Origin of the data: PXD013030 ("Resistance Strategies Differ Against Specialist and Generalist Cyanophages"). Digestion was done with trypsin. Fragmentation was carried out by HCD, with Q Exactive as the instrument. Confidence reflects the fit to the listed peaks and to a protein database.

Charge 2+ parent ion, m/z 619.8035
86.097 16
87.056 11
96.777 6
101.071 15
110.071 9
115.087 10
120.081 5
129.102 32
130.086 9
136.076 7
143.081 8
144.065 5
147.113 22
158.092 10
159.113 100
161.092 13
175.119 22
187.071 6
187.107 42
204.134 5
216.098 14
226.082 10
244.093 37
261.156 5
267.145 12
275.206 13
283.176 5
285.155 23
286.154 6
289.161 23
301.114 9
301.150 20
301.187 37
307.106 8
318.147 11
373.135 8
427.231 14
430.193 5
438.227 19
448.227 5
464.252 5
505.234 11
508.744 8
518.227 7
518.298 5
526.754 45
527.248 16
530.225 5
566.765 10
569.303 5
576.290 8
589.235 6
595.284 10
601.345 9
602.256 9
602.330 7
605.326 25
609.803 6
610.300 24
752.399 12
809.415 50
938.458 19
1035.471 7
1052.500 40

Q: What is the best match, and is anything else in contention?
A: SVNEGFSGGEKK
Chance of being right: 99%

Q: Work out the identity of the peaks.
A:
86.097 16 ?
87.056 11 immonium N
96.777 6 ?
101.071 15 ?
110.071 9 ?
115.087 10 ?
120.081 5 immonium F
129.102 32 y1-H2O
130.086 9 y1-NH3
136.076 7 ?
143.081 8 ?
144.065 5 ?
147.113 22 y1
158.092 10 ?
159.113 100 a2
161.092 13 ?
175.119 22 ?
187.071 6 int(EG)
187.107 42 b2
204.134 5 ?
216.098 14 int(NE-CO)
226.082 10 int(NE-H2O)
244.093 37 int(NE)
261.156 5 ?
267.145 12 ?
275.206 13 y2
283.176 5 ?
285.155 23 ?
286.154 6 ?
289.161 23 ?
301.114 9 int(NEG)
301.150 20 b3
301.187 37 ?
307.106 8 ?
318.147 11 ?
373.135 8 ?
427.231 14 ?
430.193 5 b4
438.227 19 ?
448.227 5 ?
464.252 5 ?
505.234 11 ?
508.744 8 ?
518.227 7 ?
518.298 5 y5
526.754 45 y10++
527.248 16 ?
530.225 5 ?
566.765 10 ?
569.303 5 ?
576.290 8 y11++
589.235 6 ?
595.284 10 ?
601.345 9 ?
602.256 9 ?
602.330 7 ?
605.326 25 y6
609.803 6 ?
610.300 24 ?
752.399 12 y7
809.415 50 y8
938.458 19 y9
1035.471 7 y10-NH3
1052.500 40 y10

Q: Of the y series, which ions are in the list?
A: y1, y2, y5, y6, y7, y8, y9, y10 and y11.

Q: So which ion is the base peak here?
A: It is a2 at m/z 159.113: the first 2 residues (SV), charge 1+, minus CO.